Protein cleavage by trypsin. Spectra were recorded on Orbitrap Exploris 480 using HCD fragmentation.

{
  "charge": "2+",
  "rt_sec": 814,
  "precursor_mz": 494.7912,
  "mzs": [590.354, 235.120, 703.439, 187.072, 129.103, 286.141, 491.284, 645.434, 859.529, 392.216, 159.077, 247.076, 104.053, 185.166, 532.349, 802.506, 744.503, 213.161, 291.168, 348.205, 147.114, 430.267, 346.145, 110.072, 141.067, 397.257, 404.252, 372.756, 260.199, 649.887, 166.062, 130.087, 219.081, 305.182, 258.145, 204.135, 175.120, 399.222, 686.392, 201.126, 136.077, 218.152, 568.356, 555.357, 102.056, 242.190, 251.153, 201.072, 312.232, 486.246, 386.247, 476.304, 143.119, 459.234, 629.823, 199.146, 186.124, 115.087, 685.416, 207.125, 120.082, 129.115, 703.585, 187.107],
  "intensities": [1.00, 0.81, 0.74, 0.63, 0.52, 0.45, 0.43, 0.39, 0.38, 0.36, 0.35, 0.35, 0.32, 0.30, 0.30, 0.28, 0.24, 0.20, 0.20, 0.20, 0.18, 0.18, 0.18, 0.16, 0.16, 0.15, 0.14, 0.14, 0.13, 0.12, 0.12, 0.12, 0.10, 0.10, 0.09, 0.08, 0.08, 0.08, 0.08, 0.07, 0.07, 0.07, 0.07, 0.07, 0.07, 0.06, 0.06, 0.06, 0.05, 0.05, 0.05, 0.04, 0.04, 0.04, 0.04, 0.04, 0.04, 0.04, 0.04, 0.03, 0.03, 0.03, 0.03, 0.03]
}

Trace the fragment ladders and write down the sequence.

Precursor: m/z 494.7912; charge: 2+; neutral mass: 987.568 Da.

Here is the y series, read from the C-terminus and starting from water plus a proton (19.018):
y1 147.114: +128.096 = K
y2 204.135: +57.021 = G
y3 291.168: +87.033 = S
y4 392.216: +101.048 = T
y5 491.284: +99.068 = V
y6 590.354: +99.070 = V
y7 703.439: +113.085 = L/I
y8 802.506: +99.067 = V
Gap from the last y ion to MH+: 186.07 = perhaps W, or A + D, or E + G (order unknown)

b series, reading in from the N-terminus, initial value a proton (1.007):
b(n) 187.072: +186.065 = perhaps W, or A + D, or E + G (order unknown)
b(n) 286.141: +99.069 = V
b(n) 399.222: +113.081 = L/I

Result: [gap 186.065]VLVVTSGK, incomplete where a mass is shown. Read L as L or I.

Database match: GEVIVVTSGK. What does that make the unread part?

Gap 186.065 -> GE (186.064)
The peptide's calculated mass is 987.560 Da.

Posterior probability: 0.99
Peak assignments:
| m/z | ion |
|---|---|
| 147.114 | y1 |
| 204.135 | y2 |
| 291.168 | y3 |
| 392.216 | y4 |
| 491.284 | y5 |
| 590.354 | y6 |
| 703.439 | y7 |
| 802.506 | y8 |
| 187.072 | b2 |
| 286.141 | b3 |
| 399.222 | b4 |
| 129.103 | y1-H2O |
| 130.087 | y1-NH3 |
| 186.124 | y2-H2O |
| 187.107 | y2-NH3 |
| 159.077 | a2 |
| 258.145 | a3 |
| 185.166 | int VI-CO |
| 199.146 | int VV |
| 201.126 | int VT |
| 213.161 | int VI |
| 312.232 | int VIV |
| 102.056 | imm E |
Probable second peptide in the scan: MDVLKVSAK [z=2] - y2 218.152, b2 247.076, y3 305.182, b3 346.145, y4 404.252, y5 532.349, y6 645.434, b6 686.392, y7 744.503, y8 859.529